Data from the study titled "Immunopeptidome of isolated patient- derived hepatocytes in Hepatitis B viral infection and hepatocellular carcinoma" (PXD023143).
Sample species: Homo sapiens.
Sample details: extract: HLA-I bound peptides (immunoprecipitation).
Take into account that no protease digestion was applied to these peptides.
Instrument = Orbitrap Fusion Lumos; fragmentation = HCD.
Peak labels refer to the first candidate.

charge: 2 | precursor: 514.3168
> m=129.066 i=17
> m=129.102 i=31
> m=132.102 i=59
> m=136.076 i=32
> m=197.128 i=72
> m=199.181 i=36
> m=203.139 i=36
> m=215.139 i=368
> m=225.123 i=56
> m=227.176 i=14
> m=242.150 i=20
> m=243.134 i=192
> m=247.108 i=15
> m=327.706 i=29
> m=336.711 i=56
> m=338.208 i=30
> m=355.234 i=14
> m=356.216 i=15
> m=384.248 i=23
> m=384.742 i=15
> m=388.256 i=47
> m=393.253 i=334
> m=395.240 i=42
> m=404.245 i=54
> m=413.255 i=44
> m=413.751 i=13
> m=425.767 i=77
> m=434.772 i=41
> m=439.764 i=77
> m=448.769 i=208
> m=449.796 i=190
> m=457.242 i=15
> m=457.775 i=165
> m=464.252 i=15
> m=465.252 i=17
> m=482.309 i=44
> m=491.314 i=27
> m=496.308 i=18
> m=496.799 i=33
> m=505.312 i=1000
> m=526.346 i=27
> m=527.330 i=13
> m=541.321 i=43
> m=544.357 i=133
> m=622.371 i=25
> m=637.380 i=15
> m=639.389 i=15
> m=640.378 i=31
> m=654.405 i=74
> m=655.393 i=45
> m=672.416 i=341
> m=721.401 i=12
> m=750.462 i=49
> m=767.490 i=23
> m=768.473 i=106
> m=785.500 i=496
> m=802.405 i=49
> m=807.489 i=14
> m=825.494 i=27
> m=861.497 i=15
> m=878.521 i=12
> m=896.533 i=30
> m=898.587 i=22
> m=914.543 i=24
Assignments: {"132.102": "y1+ +L", "203.139": "y2+ +A", "388.256": "y4+ +KG", "544.357": "y5+ +R", "672.416": "y6+ +Q", "336.711": "y6++", "785.500": "y7+ +L", "393.253": "y7++", "898.587": "y8+ +L", "449.796": "y8++", "243.134": "b2+ +EL", "356.216": "b3+ +L", "640.378": "b5+ +QR", "768.473": "b6+ +K", "384.742": "b6++", "825.494": "b7+ +G", "413.255": "b7++", "896.533": "b8+ +A", "448.769": "b8++", "242.150": "y3-H2O+", "527.330": "y5-NH3+", "655.393": "y6-NH3+", "225.123": "b2-H2O+", "338.208": "b3-H2O+", "622.371": "b5-H2O+", "750.462": "b6-H2O+", "807.489": "b7-H2O+", "404.245": "b7-H2O++", "878.521": "b8-H2O+", "439.764": "b8-H2O++", "215.139": "a2+", "505.312": "prec-H2O++", "129.066": "internal-GA", "199.181": "internal-LL-CO", "227.176": "internal-LL", "355.234": "internal-LLQ", "526.346": "internal-LQRK"}
Candidate: ELLQRKGAL
Assignment confidence: firm
Alternative assignments: none close
Modified residues: none | Elemental formula: C45H82N14O13 | Matched intensity: 81% | Bond coverage: 8 of 8 | Precursor neutral mass: 1026.619 Da | Order not fixed by the main ion series: none